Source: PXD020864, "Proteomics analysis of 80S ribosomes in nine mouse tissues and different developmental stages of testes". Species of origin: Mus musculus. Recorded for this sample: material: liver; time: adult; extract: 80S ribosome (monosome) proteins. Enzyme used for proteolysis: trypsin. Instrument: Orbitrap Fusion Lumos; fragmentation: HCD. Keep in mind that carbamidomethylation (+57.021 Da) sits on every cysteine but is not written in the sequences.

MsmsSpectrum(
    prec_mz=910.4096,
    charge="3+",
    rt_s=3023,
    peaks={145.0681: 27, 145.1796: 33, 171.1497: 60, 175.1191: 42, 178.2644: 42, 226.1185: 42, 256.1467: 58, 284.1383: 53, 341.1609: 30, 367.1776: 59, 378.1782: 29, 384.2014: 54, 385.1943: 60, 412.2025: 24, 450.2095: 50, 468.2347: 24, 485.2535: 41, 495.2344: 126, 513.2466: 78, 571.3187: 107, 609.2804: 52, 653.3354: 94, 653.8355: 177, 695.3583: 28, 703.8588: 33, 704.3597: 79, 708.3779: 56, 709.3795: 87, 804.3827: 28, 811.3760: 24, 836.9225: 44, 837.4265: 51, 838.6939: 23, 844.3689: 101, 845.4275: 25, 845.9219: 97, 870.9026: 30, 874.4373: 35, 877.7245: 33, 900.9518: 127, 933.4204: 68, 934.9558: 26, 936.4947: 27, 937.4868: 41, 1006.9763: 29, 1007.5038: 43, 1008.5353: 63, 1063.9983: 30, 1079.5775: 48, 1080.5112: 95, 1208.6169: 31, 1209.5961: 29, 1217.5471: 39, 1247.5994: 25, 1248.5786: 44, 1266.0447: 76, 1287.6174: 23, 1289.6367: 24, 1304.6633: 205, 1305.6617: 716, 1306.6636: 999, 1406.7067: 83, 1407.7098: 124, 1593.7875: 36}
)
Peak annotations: 175.1191 y1 | 804.3827 y7 | 933.4204 y8 | 1217.5471 y10 | 609.2804 y10^2+ | 870.9026 y15^2+ | 934.9558 y16^2+ | 1006.9763 y18^2+ | 1063.9983 y19^2+ | 1266.0447 y22^2+ | 844.3689 y22^3+ | 341.1609 b3-H2O | 171.1497 a2
ID: VVCDENGSKGYGFVHFETQEAAER (good, 90%)
Modified residues: only the fixed ones; Chemical formula: C117H173N33O41S; Calculated monoisotopic mass: 2728.2187 Da; Backbone bonds with an ion: 9 of 23; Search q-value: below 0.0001; Protein match: Polyadenylate-binding protein 1 (Pabpc1, P29341); Residues: 130-153; Taxon: Mus musculus